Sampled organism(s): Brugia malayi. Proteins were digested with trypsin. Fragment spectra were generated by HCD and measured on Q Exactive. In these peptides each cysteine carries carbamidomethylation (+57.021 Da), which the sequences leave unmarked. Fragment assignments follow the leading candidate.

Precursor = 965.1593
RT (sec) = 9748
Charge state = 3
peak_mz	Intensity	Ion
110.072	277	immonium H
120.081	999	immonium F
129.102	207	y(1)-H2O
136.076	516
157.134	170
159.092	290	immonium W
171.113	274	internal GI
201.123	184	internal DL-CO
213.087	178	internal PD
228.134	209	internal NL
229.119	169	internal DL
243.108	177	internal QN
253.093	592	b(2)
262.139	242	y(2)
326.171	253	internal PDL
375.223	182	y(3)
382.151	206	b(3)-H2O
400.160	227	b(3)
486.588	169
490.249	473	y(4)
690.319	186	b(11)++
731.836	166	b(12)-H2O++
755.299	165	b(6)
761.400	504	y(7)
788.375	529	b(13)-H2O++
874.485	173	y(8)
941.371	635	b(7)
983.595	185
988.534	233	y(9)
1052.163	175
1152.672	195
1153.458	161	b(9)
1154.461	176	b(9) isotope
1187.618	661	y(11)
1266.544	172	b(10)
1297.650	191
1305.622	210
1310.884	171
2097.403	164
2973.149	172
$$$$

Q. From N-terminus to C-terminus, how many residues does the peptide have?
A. Its length is 25 residues.

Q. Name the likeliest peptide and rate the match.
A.
* HDFPEEWPDLITILAQNLTGIDLDK (very high)

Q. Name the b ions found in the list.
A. b2, b3, b6, b7, b9, b10 and b11.

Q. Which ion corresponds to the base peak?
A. That's immonium F at m/z 120.081, in other words the immonium ion of phenylalanine.

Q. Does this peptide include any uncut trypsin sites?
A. No missed cleavages.